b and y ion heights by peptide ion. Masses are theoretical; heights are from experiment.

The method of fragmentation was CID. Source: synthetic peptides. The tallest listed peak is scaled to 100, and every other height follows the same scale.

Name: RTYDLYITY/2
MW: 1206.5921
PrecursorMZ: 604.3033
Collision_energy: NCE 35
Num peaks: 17
182.081 8 y1
258.156 1 b2
283.129 55 y2
396.213 9 y3
406.701 1 b6++
421.219 1 b3
463.243 15 b7++
513.766 93 b8++
536.246 1 b4
559.276 8 y4
649.330 11 b5
672.360 1 y5
787.387 1 y6
812.394 24 b6
925.478 100 b7
950.451 1 y7
1026.526 32 b8

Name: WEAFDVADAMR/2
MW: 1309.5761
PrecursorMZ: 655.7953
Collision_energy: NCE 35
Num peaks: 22
282.134 1 y5++
306.159 4 y2
316.129 29 b2
377.197 10 y3
387.166 21 b3
389.182 1 y7++
462.716 6 y8++
492.223 24 y4
498.234 3 y9++
534.235 29 b4
563.261 39 y5
649.262 3 b5
662.329 15 y6
748.330 11 b6
777.356 35 y7
819.367 10 b7
924.424 34 y8
934.394 5 b8
995.461 100 y9
1005.431 3 b9
1124.504 5 y10
1136.472 6 b10

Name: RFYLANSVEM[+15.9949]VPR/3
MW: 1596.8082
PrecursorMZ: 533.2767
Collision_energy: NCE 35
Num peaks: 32
175.119 7 y1
186.124 1 y3++
234.124 1 b3++
272.172 30 y2
290.666 1 b4++
304.177 2 b2
324.163 12 y5++
326.184 4 b5++
371.240 9 y3
373.697 13 y6++
383.206 4 b6++
426.722 25 b7++
467.240 65 b3
474.234 19 y8++
476.256 35 b8++
518.276 23 y4
566.295 2 y10++
580.324 8 b4
614.295 15 b10++
647.318 100 y5
651.361 16 b5
663.829 28 b11++
712.356 4 b12++
721.361 2 y12++
746.387 15 y6
765.404 12 b6
833.419 6 y7
852.436 13 b7
947.461 1 y8
951.505 5 b8
1080.547 1 b9
1227.583 1 b10

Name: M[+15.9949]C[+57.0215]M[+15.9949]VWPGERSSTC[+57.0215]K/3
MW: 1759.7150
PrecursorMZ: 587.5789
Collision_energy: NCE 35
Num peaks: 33
204.599 4 y3++
248.115 1 y4++
307.143 1 y2
308.073 8 b2
369.682 4 y6++
408.191 1 y3
434.203 1 y7++
455.109 7 b3
462.714 10 y8++
495.223 2 y4
511.240 100 y9++
554.177 16 b4
582.255 1 y5
604.280 53 y10++
653.814 43 y11++
677.273 2 b11++
727.332 47 y12++
727.797 47 b12++
738.356 2 y6
740.256 10 b5
807.347 12 y13++
807.812 12 b13++
837.309 2 b6
867.399 1 y7
894.331 1 b7
924.420 1 y8
1021.473 4 y9
1023.373 1 b8
1179.474 1 b9
1207.552 1 y10
1306.621 1 y11
1353.538 1 b11
1454.586 1 b12

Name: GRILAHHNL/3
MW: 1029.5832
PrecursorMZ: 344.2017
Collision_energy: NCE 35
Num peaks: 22
132.102 6 y1
164.111 1 b3++
192.106 1 y3++
214.130 2 b2
220.653 1 b4++
246.145 10 y2
256.171 3 b5++
260.635 11 y4++
296.154 5 y5++
324.701 6 b6++
327.214 12 b3
383.204 5 y3
393.230 63 b7++
409.238 3 y7++
440.298 10 b4
450.252 100 b8++
511.335 8 b5
520.263 9 y4
591.300 5 y5
648.394 19 b6
704.384 1 y6
785.453 1 b7

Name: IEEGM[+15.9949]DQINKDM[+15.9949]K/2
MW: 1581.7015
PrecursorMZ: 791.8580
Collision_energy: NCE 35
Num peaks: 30
243.134 2 b2
294.148 41 y2
372.177 3 b3
382.702 1 y6++
409.175 17 y3
429.198 4 b4
446.731 3 y7++
504.245 3 y8++
537.270 11 y4
576.233 6 b5
577.763 3 y9++
606.273 53 y10++
645.288 17 b11++
651.313 32 y5
670.795 77 y11++
691.260 33 b6
718.805 6 b12++
735.316 12 y12++
764.397 15 y6
819.319 4 b7
892.456 41 y7
932.403 13 b8
1007.483 12 y8
1046.446 9 b9
1154.518 2 y9
1174.541 6 b10
1211.539 4 y10
1289.568 100 b11
1340.582 6 y11
1436.603 4 b12

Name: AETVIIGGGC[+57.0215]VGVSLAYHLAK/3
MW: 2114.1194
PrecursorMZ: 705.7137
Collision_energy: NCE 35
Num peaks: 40
201.087 1 b2
218.150 1 y2
234.650 1 y4++
302.135 2 b3
316.182 1 y5++
331.234 1 y3
351.700 1 y6++
401.203 7 b4
408.242 1 y7++
468.293 2 y4
501.293 2 y9++
514.287 12 b5
579.338 1 y11++
627.371 20 b6
631.356 6 y5
659.353 3 y12++
684.393 16 b7
687.864 25 y13++
716.374 23 y14++
741.414 5 b8
744.885 100 y15++
798.436 2 b9
801.427 71 y16++
815.477 4 y7
857.969 68 y17++
902.509 7 y8
907.503 12 y18++
949.496 2 b19++
958.027 24 y19++
958.466 24 b10
985.014 3 b20++
1001.578 3 y9
1022.548 1 y20++
1057.535 1 b11
1058.599 2 y10
1114.556 1 b12
1157.668 1 y11
1213.625 1 b13
1317.698 1 y12
1374.720 1 y13

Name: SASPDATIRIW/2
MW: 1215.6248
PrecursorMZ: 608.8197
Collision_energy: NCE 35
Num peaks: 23
205.097 21 y1
246.108 6 b3
318.181 9 y2
343.161 2 b4
380.229 2 y6++
450.233 5 b9++
458.188 3 b5
474.282 20 y3
486.269 100 y8++
506.775 26 b10++
529.225 6 b6
529.785 62 y9++
565.304 6 y10++
587.366 19 y4
630.273 3 b7
688.414 14 y5
743.357 6 b8
759.451 6 y6
874.478 3 y7
899.458 11 b9
971.531 19 y8
1012.542 31 b10
1058.563 3 y9

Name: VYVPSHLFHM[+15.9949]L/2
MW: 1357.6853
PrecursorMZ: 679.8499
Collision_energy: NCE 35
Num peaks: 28
263.139 34 b2
279.137 6 y2
342.179 1 b6++
362.207 13 b3
398.721 1 b7++
407.207 4 y6++
416.196 11 y3
450.723 2 y7++
459.260 1 b4
472.255 1 b8++
499.250 60 y8++
540.785 4 b9++
546.292 1 b5
548.784 59 y9++
563.265 9 y4
614.303 34 b10++
630.316 7 y10++
676.349 1 y5
683.351 1 b6
796.435 5 b7
813.408 4 y6
900.440 4 y7
943.504 8 b8
997.492 100 y8
1080.562 8 b9
1096.561 9 y9
1227.598 1 b10
1259.624 1 y10

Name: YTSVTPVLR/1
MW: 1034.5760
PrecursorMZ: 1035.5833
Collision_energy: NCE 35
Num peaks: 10
451.219 4 b4
484.324 100 y4
552.266 14 b5
585.372 11 y5
649.319 2 b6
684.440 33 y6
748.388 21 b7
771.472 45 y7
861.472 6 b8
872.520 15 y8

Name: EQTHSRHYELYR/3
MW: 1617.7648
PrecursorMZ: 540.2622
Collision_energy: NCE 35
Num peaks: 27
175.119 3 y1
226.137 1 y3++
258.108 3 b2
292.127 1 b5++
338.182 4 y2
359.156 1 b3
372.190 8 y5++
438.707 10 b7++
440.719 19 y6++
451.266 21 y3
496.215 4 b4
518.770 17 y7++
520.239 14 b8++
562.286 75 y8++
580.309 31 y4
583.247 1 b5
584.760 8 b9++
630.815 59 y9++
641.302 4 b10++
681.339 100 y10++
722.834 8 b11++
739.348 3 b6
743.372 36 y5
745.368 6 y11++
876.407 2 b7
880.431 8 y6
1168.513 1 b9

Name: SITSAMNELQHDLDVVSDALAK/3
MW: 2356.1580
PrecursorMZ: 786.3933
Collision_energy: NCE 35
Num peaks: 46
302.171 3 b3
302.669 3 y6++
331.234 2 y3
352.203 1 y7++
389.203 3 b4
402.271 4 y4
459.251 1 y9++
460.240 3 b5
517.298 20 y5
573.306 3 y11++
591.281 4 b6
604.330 54 y6
641.836 8 y12++
664.301 28 b12++
703.398 87 y7
705.324 8 b7
720.843 22 b13++
762.407 14 y14++
778.357 20 b14++
802.467 24 y8
826.928 8 y15++
827.891 60 b15++
834.366 3 b8
877.425 35 b16++
883.950 20 y16++
917.494 47 y9
920.941 27 b17++
947.450 2 b9
949.470 39 y17++
978.454 6 b18++
984.988 19 y18++
1013.973 11 b19++
1028.504 23 y19++
1030.578 2 y10
1070.515 29 b20++
1075.509 3 b10
1079.028 100 y20++
1106.034 20 b21++
1145.605 1 y11
1212.568 1 b11
1327.595 3 b12
1410.722 1 y13
1440.679 1 b13
1523.806 1 y14
1555.706 2 b14
1654.774 1 b15

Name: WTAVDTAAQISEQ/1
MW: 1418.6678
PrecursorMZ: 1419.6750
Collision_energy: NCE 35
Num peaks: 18
458.240 3 b4
476.235 2 y4
573.267 3 b5
604.294 7 y5
674.314 3 b6
675.331 7 y6
745.352 8 b7
746.368 5 y7
816.389 15 b8
847.416 8 y8
944.447 43 b9
962.443 8 y9
1057.531 100 b10
1061.511 5 y10
1132.548 7 y11
1144.563 17 b11
1233.596 1 y12
1273.606 49 b12

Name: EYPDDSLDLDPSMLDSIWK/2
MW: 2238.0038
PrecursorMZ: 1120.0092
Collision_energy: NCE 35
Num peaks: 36
333.192 1 y2
390.166 1 b3
446.276 1 y3
505.193 1 b4
533.308 4 y4
596.289 1 y10++
620.220 1 b5
648.335 3 y5
707.252 1 b6
710.345 1 y12++
761.419 6 y6
810.403 1 y14++
820.336 5 b7
892.460 3 y7
935.363 4 b8
973.956 100 y17++
979.492 2 y8
1048.447 11 b9
1055.488 2 y18++
1076.544 72 y9
1163.474 18 b10
1191.571 40 y10
1260.527 1 b11
1304.656 15 y11
1347.559 1 b12
1419.682 18 y12
1478.599 1 b13
1532.766 4 y13
1591.683 1 b14
1619.799 5 y14
1706.710 1 b15
1734.825 2 y15
1793.742 1 b16
1849.852 1 y16
1906.826 2 b17
1946.905 1 y17